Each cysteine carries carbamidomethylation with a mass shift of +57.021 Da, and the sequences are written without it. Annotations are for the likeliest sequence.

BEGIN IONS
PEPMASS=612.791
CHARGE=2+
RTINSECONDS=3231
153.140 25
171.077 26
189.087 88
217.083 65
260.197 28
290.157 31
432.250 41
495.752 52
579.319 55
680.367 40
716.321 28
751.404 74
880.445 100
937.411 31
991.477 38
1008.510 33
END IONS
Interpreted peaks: 260.197 [y2 +IK], 432.250 [y4 +GD], 579.319 [y5 +F], 290.157 [y5²⁺], 680.367 [y6 +T], 751.404 [y7 +A], 880.445 [y8 +E], 1008.510 [y9 +Q], 217.083 [b2 +SE], 991.477 [y9-NH3], 495.752 [y9-H2O²⁺], 189.087 [a2]
Leading candidate: SEQEATFGDIK - 99%
Modifications: none
Explained intensity: 85%
Bond coverage: 7 of 10
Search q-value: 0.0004
From protein: Uncharacterized protein (BV898_16272, A0A9X6NJX9)
Location: 311-321
Taxon: Hypsibius exemplaris
Order taken from the database: S1-E2, G8-D9, I10-K11

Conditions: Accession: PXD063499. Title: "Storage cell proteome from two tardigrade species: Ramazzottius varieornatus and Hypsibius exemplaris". Species in the dataset: Ramazzottius varieornatus and Hypsibius exemplaris. Enzyme used for proteolysis: trypsin. For these measurements the instrument was Orbitrap Exploris 480 and fragmentation was done by HCD.